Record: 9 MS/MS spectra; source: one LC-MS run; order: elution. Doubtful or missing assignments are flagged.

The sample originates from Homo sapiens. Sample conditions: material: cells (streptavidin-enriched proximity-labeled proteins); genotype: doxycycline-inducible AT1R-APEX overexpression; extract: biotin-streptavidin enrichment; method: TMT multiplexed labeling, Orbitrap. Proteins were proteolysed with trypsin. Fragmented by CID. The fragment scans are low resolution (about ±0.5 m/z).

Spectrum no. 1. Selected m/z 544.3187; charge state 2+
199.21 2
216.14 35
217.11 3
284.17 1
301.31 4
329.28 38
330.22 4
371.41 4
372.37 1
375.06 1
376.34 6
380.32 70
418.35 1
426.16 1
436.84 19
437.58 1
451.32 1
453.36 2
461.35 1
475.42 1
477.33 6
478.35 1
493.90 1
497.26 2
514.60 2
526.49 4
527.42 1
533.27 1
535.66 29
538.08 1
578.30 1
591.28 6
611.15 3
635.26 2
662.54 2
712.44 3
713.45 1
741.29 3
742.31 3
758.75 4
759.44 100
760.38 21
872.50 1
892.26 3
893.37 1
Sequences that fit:
#1 TNIPANTK[TMT6plex]: 99%
Peak assignments:
199.21 2 b2-17
216.14 35 b2
217.11 3 unassigned
284.17 1 unassigned
301.31 4 a3
329.28 38 b3
330.22 4 unassigned
371.41 4 y5-18(2+)
372.37 1 unassigned
375.06 1 unassigned
376.34 6 y1
380.32 70 y5(2+)
418.35 1 unassigned
426.16 1 unassigned
436.84 19 y6(2+)
437.58 1 unassigned
451.32 1 unassigned
453.36 2 unassigned
461.35 1 unassigned
475.42 1 unassigned
477.33 6 y2
478.35 1 y2 isotope
493.90 1 unassigned
497.26 2 unassigned
514.60 2 unassigned
526.49 4 unassigned
527.42 1 unassigned
533.27 1 unassigned
535.66 29 prec-18(2+)
538.08 1 unassigned
578.30 1 unassigned
591.28 6 y3
611.15 3 unassigned
635.26 2 unassigned
662.54 2 unassigned
712.44 3 b7
713.45 1 b7 isotope
741.29 3 unassigned
742.31 3 unassigned
758.75 4 unassigned
759.44 100 y5
760.38 21 y5 isotope
872.50 1 unassigned
892.26 3 unassigned
893.37 1 unassigned

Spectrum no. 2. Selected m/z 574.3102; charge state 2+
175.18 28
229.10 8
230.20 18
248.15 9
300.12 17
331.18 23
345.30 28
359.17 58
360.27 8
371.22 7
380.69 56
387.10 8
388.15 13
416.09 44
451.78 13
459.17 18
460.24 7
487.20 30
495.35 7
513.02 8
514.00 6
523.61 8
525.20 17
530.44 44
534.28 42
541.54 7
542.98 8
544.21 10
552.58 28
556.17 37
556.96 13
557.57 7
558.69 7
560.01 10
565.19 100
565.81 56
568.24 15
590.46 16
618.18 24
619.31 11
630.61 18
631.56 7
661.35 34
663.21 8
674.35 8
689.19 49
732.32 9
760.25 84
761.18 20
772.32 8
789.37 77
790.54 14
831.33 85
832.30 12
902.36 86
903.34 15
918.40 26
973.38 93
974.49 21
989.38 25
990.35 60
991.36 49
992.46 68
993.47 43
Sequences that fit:
#1 [TMT6plex]-EQMAAAAAR: 99%
Peak assignments:
175.18 28 y1
229.10 8 y2-17
230.20 18 y5(2+)
248.15 9 unassigned
300.12 17 y3-17
331.18 23 a1
345.30 28 unassigned
359.17 58 b1
360.27 8 b1 isotope
371.22 7 y4-17
380.69 56 unassigned
387.10 8 unassigned
388.15 13 y4
416.09 44 unassigned
451.78 13 unassigned
459.17 18 y5 or a2
460.24 7 unassigned
487.20 30 b2
495.35 7 unassigned
513.02 8 unassigned
514.00 6 unassigned
523.61 8 unassigned
525.20 17 unassigned
530.44 44 unassigned
534.28 42 unassigned
541.54 7 unassigned
542.98 8 unassigned
544.21 10 unassigned
552.58 28 unassigned
556.17 37 unassigned
556.96 13 unassigned
557.57 7 unassigned
558.69 7 unassigned
560.01 10 unassigned
565.19 100 prec-18(2+)
565.81 56 unassigned
568.24 15 unassigned
590.46 16 unassigned
618.18 24 b3
619.31 11 b3 isotope
630.61 18 unassigned
631.56 7 unassigned
661.35 34 y7
663.21 8 unassigned
674.35 8 unassigned
689.19 49 b4
732.32 9 a5
760.25 84 b5
761.18 20 b5 isotope
772.32 8 y8-17
789.37 77 y8
790.54 14 y8 isotope
831.33 85 b6
832.30 12 b6 isotope
902.36 86 b7
903.34 15 b7 isotope
918.40 26 unassigned
973.38 93 b8
974.49 21 b8 isotope
989.38 25 unassigned
990.35 60 unassigned
991.36 49 unassigned
992.46 68 unassigned
993.47 43 unassigned

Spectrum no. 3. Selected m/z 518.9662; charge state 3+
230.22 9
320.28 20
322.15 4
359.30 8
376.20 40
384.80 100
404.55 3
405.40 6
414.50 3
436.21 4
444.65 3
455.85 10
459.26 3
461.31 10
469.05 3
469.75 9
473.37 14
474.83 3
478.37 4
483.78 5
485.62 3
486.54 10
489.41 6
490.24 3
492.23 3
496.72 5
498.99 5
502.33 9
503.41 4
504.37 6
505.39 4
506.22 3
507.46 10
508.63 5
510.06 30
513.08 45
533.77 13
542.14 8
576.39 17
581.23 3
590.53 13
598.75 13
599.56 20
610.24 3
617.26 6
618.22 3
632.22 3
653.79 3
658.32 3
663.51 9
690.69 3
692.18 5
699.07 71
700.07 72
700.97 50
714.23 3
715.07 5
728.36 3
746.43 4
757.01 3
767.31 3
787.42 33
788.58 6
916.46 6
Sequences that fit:
#1 [TMT6plex]-ELSVEEQIK[TMT6plex] with a sodium ion in place of a proton (+21.982 Da) (unlocalised): 90%
Peak assignments:
230.22 9 unassigned
320.28 20 unassigned
322.15 4 unassigned
359.30 8 unassigned
376.20 40 y1
384.80 100 y4(2+)
404.55 3 unassigned
405.40 6 unassigned
414.50 3 unassigned
436.21 4 unassigned
444.65 3 unassigned
455.85 10 unassigned
459.26 3 unassigned
461.31 10 unassigned
469.05 3 unassigned
469.75 9 b6(2+)
473.37 14 unassigned
474.83 3 unassigned
478.37 4 unassigned
483.78 5 unassigned
485.62 3 unassigned
486.54 10 unassigned
489.41 6 y2
490.24 3 unassigned
492.23 3 unassigned
496.72 5 unassigned
498.99 5 y6(2+)
502.33 9 unassigned
503.41 4 unassigned
504.37 6 unassigned
505.39 4 unassigned
506.22 3 unassigned
507.46 10 unassigned
508.63 5 unassigned
510.06 30 unassigned
513.08 45 prec-18(3+)
533.77 13 unassigned
542.14 8 y7(2+)
576.39 17 unassigned
581.23 3 unassigned
590.53 13 b8(2+)
598.75 13 y8(2+)
599.56 20 unassigned
610.24 3 unassigned
617.26 6 y3
618.22 3 y3 isotope
632.22 3 unassigned
653.79 3 unassigned
658.32 3 b4
663.51 9 unassigned
690.69 3 unassigned
692.18 5 unassigned
699.07 71 unassigned
700.07 72 unassigned
700.97 50 unassigned
714.23 3 unassigned
715.07 5 unassigned
728.36 3 unassigned
746.43 4 unassigned
757.01 3 unassigned
767.31 3 unassigned
787.42 33 b5
788.58 6 b5 isotope
916.46 6 unassigned

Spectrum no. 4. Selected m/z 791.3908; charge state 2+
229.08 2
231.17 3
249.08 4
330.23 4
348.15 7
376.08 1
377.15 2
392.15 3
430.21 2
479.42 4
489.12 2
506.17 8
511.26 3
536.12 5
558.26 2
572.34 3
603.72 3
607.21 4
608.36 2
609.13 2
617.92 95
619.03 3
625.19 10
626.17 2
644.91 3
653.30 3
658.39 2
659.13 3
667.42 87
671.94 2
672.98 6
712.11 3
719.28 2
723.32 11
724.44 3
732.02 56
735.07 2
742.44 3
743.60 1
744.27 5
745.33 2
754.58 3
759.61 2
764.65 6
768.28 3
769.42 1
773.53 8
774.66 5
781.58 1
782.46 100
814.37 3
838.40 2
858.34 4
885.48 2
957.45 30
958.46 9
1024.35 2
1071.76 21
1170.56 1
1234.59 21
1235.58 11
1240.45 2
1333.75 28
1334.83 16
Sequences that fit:
#1 [TMT6plex]-AEQWNVNYVET: 99%
Peak assignments:
229.08 2 unassigned
231.17 3 y2-18
249.08 4 y2
330.23 4 y3-18
348.15 7 y3
376.08 1 unassigned
377.15 2 unassigned
392.15 3 unassigned
430.21 2 unassigned
479.42 4 unassigned
489.12 2 unassigned
506.17 8 unassigned
511.26 3 y4
536.12 5 unassigned
558.26 2 b3
572.34 3 unassigned
603.72 3 unassigned
607.21 4 y5-18
608.36 2 unassigned
609.13 2 unassigned
617.92 95 unassigned
619.03 3 unassigned
625.19 10 y5
626.17 2 y5 isotope
644.91 3 unassigned
653.30 3 unassigned
658.39 2 unassigned
659.13 3 unassigned
667.42 87 unassigned
671.94 2 unassigned
672.98 6 unassigned
712.11 3 unassigned
719.28 2 unassigned
723.32 11 unassigned
724.44 3 unassigned
732.02 56 unassigned
735.07 2 unassigned
742.44 3 unassigned
743.60 1 unassigned
744.27 5 b4
745.33 2 b4 isotope
754.58 3 unassigned
759.61 2 unassigned
764.65 6 unassigned
768.28 3 unassigned
769.42 1 unassigned
773.53 8 unassigned
774.66 5 unassigned
781.58 1 unassigned
782.46 100 prec-18(2+)
814.37 3 unassigned
838.40 2 y7
858.34 4 b5
885.48 2 unassigned
957.45 30 b6
958.46 9 b6 isotope
1024.35 2 unassigned
1071.76 21 b7
1170.56 1 unassigned
1234.59 21 b8
1235.58 11 b8 isotope
1240.45 2 unassigned
1333.75 28 b9
1334.83 16 b9 isotope

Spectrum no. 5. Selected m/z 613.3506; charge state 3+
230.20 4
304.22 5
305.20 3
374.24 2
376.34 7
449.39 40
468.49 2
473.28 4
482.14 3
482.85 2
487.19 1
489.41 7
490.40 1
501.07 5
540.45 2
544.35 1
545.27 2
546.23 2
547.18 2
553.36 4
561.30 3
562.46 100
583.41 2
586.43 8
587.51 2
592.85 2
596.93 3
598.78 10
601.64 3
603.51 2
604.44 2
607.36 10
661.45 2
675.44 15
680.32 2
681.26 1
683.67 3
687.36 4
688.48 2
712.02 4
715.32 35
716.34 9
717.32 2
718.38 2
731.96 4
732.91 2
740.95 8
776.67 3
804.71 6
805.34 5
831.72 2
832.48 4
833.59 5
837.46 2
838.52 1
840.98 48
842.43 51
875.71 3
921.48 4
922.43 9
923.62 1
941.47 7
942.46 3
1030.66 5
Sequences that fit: no peptide assigned

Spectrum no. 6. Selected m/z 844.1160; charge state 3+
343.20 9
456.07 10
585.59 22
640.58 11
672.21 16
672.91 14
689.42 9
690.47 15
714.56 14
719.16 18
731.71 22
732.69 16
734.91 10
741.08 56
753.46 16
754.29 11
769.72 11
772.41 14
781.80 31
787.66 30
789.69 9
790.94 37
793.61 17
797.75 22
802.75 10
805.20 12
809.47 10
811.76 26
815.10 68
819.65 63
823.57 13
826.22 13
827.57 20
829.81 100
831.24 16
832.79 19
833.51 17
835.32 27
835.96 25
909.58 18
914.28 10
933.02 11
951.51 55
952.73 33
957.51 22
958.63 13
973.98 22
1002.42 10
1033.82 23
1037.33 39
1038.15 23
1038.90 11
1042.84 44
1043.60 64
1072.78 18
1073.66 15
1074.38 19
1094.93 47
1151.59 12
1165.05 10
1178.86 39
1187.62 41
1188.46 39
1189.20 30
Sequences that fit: no confident match

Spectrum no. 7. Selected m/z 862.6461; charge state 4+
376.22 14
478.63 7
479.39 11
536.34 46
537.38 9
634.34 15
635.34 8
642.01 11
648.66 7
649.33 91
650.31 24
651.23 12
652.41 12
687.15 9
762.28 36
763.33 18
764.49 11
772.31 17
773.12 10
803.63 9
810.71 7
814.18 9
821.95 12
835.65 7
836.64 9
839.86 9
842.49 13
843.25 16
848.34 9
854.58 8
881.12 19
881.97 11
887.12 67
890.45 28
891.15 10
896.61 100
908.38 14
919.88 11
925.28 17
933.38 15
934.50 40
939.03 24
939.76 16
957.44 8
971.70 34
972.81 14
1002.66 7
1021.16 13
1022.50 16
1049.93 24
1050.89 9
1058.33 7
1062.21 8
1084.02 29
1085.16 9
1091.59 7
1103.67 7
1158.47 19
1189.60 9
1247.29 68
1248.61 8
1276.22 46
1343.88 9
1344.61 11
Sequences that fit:
#1 [TMT6plex]-C[Carbamidomethyl]EDC[Carbamidomethyl]GGLLSEGDNQGC[Carbamidomethyl]YPLDGHILC[Carbamidomethyl]K[TMT6plex] plus a sodium ion in place of a proton (+21.982 Da), site not determined: 90%
Peak assignments:
376.22 14 y1
478.63 7 y6(2+)
479.39 11 unassigned
536.34 46 y2
537.38 9 y2 isotope
634.34 15 b3
635.34 8 b3 isotope
642.01 11 unassigned
648.66 7 unassigned
649.33 91 y3
650.31 24 y3 isotope
651.23 12 unassigned
652.41 12 y9(2+)
687.15 9 unassigned
762.28 36 y4
763.33 18 y4 isotope
764.49 11 unassigned
772.31 17 y18(3+)
773.12 10 unassigned
803.63 9 unassigned
810.71 7 unassigned
814.18 9 y11(2+)
821.95 12 unassigned
835.65 7 unassigned
836.64 9 unassigned
839.86 9 unassigned
842.49 13 y12(2+)
843.25 16 unassigned
848.34 9 unassigned
854.58 8 unassigned
881.12 19 unassigned
881.97 11 unassigned
887.12 67 unassigned
890.45 28 unassigned
891.15 10 unassigned
896.61 100 unassigned
908.38 14 b6
919.88 11 unassigned
925.28 17 unassigned
933.38 15 unassigned
934.50 40 unassigned
939.03 24 y23(3+)
939.76 16 unassigned
957.44 8 unassigned
971.70 34 unassigned
972.81 14 unassigned
1002.66 7 unassigned
1021.16 13 y15(2+)
1022.50 16 unassigned
1049.93 24 y16(2+)
1050.89 9 unassigned
1058.33 7 unassigned
1062.21 8 unassigned
1084.02 29 unassigned
1085.16 9 unassigned
1091.59 7 unassigned
1103.67 7 unassigned
1158.47 19 unassigned
1189.60 9 y8-17
1247.29 68 unassigned
1248.61 8 unassigned
1276.22 46 unassigned
1343.88 9 b22(2+)
1344.61 11 unassigned

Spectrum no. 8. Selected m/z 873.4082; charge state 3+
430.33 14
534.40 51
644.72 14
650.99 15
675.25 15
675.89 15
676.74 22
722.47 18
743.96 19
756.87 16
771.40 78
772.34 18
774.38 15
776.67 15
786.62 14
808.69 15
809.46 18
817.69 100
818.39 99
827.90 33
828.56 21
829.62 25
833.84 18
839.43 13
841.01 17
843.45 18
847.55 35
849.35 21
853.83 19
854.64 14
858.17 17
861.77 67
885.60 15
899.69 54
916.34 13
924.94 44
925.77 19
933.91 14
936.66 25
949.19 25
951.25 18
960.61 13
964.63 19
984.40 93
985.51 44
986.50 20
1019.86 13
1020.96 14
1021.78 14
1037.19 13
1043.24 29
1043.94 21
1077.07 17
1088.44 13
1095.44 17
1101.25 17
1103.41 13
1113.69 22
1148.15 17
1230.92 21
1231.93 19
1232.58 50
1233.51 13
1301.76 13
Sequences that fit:
#1 [TMT6plex]-AEYEFDSPYWDDISDSAK[TMT6plex] plus a sodium ion in place of a proton (+21.982 Da), site not determined: 90%
Peak assignments:
430.33 14 b2 or y2-17
534.40 51 y3
644.72 14 y9(2+)
650.99 15 unassigned
675.25 15 unassigned
675.89 15 unassigned
676.74 22 unassigned
722.47 18 b4
743.96 19 unassigned
756.87 16 unassigned
771.40 78 unassigned
772.34 18 unassigned
774.38 15 y11(2+)
776.67 15 unassigned
786.62 14 unassigned
808.69 15 unassigned
809.46 18 unassigned
817.69 100 y12(2+)
818.39 99 unassigned
827.90 33 b11(2+)
828.56 21 unassigned
829.62 25 unassigned
833.84 18 unassigned
839.43 13 unassigned
841.01 17 unassigned
843.45 18 unassigned
847.55 35 unassigned
849.35 21 y6
853.83 19 unassigned
854.64 14 unassigned
858.17 17 unassigned
861.77 67 unassigned
885.60 15 b12(2+)
899.69 54 unassigned
916.34 13 unassigned
924.94 44 unassigned
925.77 19 unassigned
933.91 14 unassigned
936.66 25 unassigned
949.19 25 y14(2+)
951.25 18 unassigned
960.61 13 unassigned
964.63 19 y7
984.40 93 b6
985.51 44 unassigned
986.50 20 unassigned
1019.86 13 unassigned
1020.96 14 unassigned
1021.78 14 unassigned
1037.19 13 unassigned
1043.24 29 b15(2+)
1043.94 21 unassigned
1077.07 17 unassigned
1088.44 13 unassigned
1095.44 17 y16(2+)
1101.25 17 unassigned
1103.41 13 unassigned
1113.69 22 unassigned
1148.15 17 unassigned
1230.92 21 unassigned
1231.93 19 unassigned
1232.58 50 unassigned
1233.51 13 unassigned
1301.76 13 unassigned

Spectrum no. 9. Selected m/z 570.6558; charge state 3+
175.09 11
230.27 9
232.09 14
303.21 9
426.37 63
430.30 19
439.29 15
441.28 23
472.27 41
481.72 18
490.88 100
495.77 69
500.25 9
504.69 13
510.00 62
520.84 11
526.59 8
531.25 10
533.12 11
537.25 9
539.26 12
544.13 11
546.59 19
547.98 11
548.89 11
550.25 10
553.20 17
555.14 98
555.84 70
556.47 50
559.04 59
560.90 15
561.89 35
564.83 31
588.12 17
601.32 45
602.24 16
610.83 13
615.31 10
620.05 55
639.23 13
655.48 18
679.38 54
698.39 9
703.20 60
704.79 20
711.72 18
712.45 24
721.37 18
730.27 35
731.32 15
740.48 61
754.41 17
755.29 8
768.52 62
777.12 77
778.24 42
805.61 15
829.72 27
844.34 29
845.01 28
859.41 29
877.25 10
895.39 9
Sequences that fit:
#1 [TMT6plex]-IEEEELTLTILR and a sodium ion in place of a proton (+21.982 Da), position not fixed by the fragments: 90%
Peak assignments:
175.09 11 y1
230.27 9 unassigned
232.09 14 unassigned
303.21 9 unassigned
426.37 63 unassigned
430.30 19 unassigned
439.29 15 unassigned
441.28 23 unassigned
472.27 41 b2
481.72 18 unassigned
490.88 100 y8(2+)
495.77 69 unassigned
500.25 9 unassigned
504.69 13 unassigned
510.00 62 unassigned
520.84 11 unassigned
526.59 8 unassigned
531.25 10 unassigned
533.12 11 unassigned
537.25 9 unassigned
539.26 12 unassigned
544.13 11 unassigned
546.59 19 unassigned
547.98 11 unassigned
548.89 11 unassigned
550.25 10 unassigned
553.20 17 unassigned
555.14 98 y9(2+)
555.84 70 unassigned
556.47 50 unassigned
559.04 59 unassigned
560.90 15 unassigned
561.89 35 unassigned
564.83 31 prec-18(3+)
588.12 17 unassigned
601.32 45 b3
602.24 16 b3 isotope
610.83 13 unassigned
615.31 10 y5
620.05 55 y10(2+)
639.23 13 unassigned
655.48 18 b9(2+)
679.38 54 unassigned
698.39 9 unassigned
703.20 60 unassigned
704.79 20 unassigned
711.72 18 unassigned
712.45 24 unassigned
721.37 18 unassigned
730.27 35 b4
731.32 15 b4 isotope
740.48 61 unassigned
754.41 17 unassigned
755.29 8 unassigned
768.52 62 b11(2+)
777.12 77 unassigned
778.24 42 unassigned
805.61 15 unassigned
829.72 27 y7
844.34 29 unassigned
845.01 28 unassigned
859.41 29 unassigned
877.25 10 unassigned
895.39 9 unassigned